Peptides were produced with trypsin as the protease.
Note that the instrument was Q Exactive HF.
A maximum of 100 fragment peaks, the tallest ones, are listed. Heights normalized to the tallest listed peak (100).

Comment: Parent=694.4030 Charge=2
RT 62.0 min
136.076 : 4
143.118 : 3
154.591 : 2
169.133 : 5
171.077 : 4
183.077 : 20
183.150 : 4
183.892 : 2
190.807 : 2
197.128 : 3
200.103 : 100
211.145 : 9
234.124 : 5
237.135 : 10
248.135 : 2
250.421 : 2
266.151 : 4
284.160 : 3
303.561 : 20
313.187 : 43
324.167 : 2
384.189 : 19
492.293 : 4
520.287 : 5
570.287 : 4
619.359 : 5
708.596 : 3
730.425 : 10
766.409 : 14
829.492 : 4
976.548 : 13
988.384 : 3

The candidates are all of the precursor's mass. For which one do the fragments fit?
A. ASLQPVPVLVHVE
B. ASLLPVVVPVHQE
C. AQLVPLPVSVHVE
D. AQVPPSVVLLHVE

C

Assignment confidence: 99%
Peak annotations: {"VP-CO internal": 169.133, "b2-NH3": 183.077, "PL-CO internal": 183.150, "VP internal": 197.128, "b2": 200.103, "PL internal": 211.145, "VH internal": 237.135, "PVS-H2O internal": 266.151, "PVS internal": 284.160, "b3": 313.187, "SVH internal": 324.167, "y3": 384.189, "PVSVH internal": 520.287, "y5": 570.287, "PVSVHV internal": 619.359, "y7": 766.409, "y9": 976.548}